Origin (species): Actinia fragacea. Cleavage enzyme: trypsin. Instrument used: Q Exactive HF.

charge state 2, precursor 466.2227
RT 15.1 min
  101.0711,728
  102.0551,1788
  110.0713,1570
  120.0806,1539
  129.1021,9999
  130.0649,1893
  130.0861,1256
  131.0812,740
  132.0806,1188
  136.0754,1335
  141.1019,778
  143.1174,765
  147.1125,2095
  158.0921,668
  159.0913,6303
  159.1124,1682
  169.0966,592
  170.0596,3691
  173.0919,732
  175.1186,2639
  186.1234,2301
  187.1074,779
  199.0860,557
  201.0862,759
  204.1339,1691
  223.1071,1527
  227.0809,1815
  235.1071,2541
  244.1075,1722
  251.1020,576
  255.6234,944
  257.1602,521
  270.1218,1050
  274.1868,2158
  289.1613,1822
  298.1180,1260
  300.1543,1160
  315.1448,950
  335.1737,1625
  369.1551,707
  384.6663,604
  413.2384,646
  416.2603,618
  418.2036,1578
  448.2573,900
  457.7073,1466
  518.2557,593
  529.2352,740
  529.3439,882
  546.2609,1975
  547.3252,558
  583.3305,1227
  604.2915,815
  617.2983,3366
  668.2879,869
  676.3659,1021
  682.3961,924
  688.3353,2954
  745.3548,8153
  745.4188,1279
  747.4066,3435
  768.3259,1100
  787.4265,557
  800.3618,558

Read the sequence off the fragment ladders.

Neutral mass 930.431 Da (precursor m/z 466.2227, 2+).

Series: y; read from: C-terminus; start: water plus a proton (19.018):
y1 175.1186: +156.1008 = R
y(n) 289.1613: +114.0427 = perhaps N, or G + G
y(n) 418.2036: +129.0423 = E
y(n) 546.2609: +128.0573 = Q
y(n) 617.2983: +71.0374 = A
y(n) 688.3353: +71.0370 = A
y(n) 745.3548: +57.0195 = G
Last y ion to MH+: 186.08 = W

Stepping through the b ions from the N-terminus, beginning from a proton (1.007):
b2 244.1075: +243.1002 = a gap that fits D + Q, or E + N, or G + W (order open)
b3 315.1448: +71.0373 = A

What the steps support is WGAAQE[114.0427 Da]R; they leave the rest open.

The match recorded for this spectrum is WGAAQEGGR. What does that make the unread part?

- GG: calculated 114.043, observed 114.0427
Total: 930.431 Da calculated, 930.431 Da from the precursor.

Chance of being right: 99%
Annotated peaks:
101.0711 → Q immonium
102.0551 → E immonium
158.0921 → y1-NH3+
159.0913 → W immonium
175.1186 → y1+
244.1075 → b2+
289.1613 → y3+
315.1448 → b3+
418.2036 → y4+
457.7073 → precursor-NH3++
529.2352 → y5-NH3+
546.2609 → y5+
617.2983 → y6+
688.3353 → y7+
745.3548 → y8+
Likely also present: GKAEVLMGK (2+), giving y1+ 147.1125, b2+ 186.1234, y2+ 204.1339, b3+ 257.1602, y3+ 335.1737, y4+ 448.2573, y5+ 547.3252, y6+ 676.3659, y7+ 747.4066